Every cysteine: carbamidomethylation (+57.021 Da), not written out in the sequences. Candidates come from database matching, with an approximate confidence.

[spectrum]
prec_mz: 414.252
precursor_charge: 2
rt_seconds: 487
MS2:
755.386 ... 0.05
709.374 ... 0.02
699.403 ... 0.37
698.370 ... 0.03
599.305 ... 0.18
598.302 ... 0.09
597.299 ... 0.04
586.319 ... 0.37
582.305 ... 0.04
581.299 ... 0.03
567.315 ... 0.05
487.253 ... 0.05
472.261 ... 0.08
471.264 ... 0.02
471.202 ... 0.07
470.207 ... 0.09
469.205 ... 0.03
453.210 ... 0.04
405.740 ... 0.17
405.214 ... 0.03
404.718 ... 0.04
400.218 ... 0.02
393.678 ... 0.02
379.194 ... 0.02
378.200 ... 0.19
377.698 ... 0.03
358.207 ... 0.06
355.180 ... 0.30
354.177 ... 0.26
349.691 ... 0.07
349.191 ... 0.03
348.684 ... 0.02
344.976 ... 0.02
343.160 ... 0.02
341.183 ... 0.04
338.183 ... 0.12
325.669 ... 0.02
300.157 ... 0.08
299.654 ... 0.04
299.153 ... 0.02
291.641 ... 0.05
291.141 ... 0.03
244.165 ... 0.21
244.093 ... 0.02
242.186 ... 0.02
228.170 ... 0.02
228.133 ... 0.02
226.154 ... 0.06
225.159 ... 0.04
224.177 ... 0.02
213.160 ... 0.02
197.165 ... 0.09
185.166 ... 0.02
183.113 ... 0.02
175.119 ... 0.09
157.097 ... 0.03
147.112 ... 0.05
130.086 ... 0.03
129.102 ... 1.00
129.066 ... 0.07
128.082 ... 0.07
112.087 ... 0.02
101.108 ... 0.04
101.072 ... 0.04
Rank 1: KLVENPK
ID confidence: very strong
Modifications: none
Theoretical neutral mass: 826.4913 Da
Share of listed intensity explained: 49%
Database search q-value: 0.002
Protein: Phosphoribosyl-AMP cyclohydrolase domain-containing protein (AXG93_2912s1360, A0A176WIX5)
Location: 226-232
Precursor neutral mass: 826.489 Da
Fragment annotation: a1+ at 101.108 | y1-H2O+ at 129.102 | y1-NH3+ at 130.086 | y1+ at 147.112 | b2-H2O+ at 224.177 | b2-NH3+ at 225.159 | y2-H2O+ at 226.154 | b2+ at 242.186 | y2+ at 244.165 | y3-NH3+ at 341.183 | internal-VEN at 343.160 | y3+ at 358.207 | precursor-NH3++ at 405.740 | y4+ at 487.253 | b5-NH3+ at 567.315 | y5+ at 586.319 | y6+ at 699.403

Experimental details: Sampled organism(s): Marchantia polymorpha. Experimental condition: run type: fraction series; material: thallus with rhizoids; pooled conditions: Tak-1, Tak-2, Mpfer-1, Mpmri-1; extract: strong cation exchange fractionation; fraction: SCX fraction 8. enzyme=trypsin. How were the spectra acquired? On Q Exactive Plus, using HCD.